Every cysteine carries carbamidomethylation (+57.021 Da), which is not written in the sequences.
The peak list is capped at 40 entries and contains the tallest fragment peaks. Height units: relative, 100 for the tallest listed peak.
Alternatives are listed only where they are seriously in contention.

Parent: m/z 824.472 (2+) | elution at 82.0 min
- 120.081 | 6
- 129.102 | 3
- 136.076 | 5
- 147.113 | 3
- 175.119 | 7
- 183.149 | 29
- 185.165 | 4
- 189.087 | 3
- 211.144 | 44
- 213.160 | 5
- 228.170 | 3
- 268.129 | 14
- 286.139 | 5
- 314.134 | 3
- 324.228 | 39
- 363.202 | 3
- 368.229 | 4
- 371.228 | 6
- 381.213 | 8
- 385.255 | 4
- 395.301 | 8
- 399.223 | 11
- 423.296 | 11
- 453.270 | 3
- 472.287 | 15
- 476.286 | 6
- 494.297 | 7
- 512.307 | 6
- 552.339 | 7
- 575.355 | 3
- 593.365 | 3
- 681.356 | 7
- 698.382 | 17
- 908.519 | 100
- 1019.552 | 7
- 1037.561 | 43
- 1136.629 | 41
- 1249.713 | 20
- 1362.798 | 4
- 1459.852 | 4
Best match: STPLLVEPLPESPLR
Chance of being right: 99%
Calculated monoisotopic mass: 1646.9243 Da
Intensity explained: 92%
Cleavages seen: 10 of 14
Protein: PDZ domain-containing protein 4 (PDZD4, Q76G19)
Location: 479-493
Protein's organism: Homo sapiens
Precursor neutral mass: 1646.929 Da
Residues the ladder does not order: S1-T2, P8-L9, P10-E11, P13-L14
What each peak is: 175.119 = y1, 183.149 = int(PL-CO), 185.165 = int(LV-CO), 189.087 = b2, 211.144 = int(PL), 213.160 = int(LV), 268.129 = b3-H2O, 286.139 = b3, 314.134 = int(PES), 324.228 = int(PLL), 368.229 = y3-NH3, 371.228 = a4, 381.213 = b4-H2O, 385.255 = y3, 399.223 = b4, 423.296 = int(PLLV), 472.287 = y4, 494.297 = b5-H2O, 512.307 = b5, 552.339 = int(PLLVE), 593.365 = b6-H2O, 681.356 = y6-NH3, 698.382 = y6, 908.519 = y8, 1019.552 = y9-H2O, 1037.561 = y9, 1136.629 = y10, 1249.713 = y11, 1362.798 = y12, 1459.852 = y13

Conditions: Organism of origin: Homo sapiens. Conditions of this sample: clinical group: histologically normal; time: fetal; material: brain; extract: basic reversed-phase peptide fractionation; method: basic reversed-phase fractionation, LTQ Orbitrap Elite; fraction: 21. The protein sample was treated with trypsin for digestion. For these spectra the fragmentation method was HCD.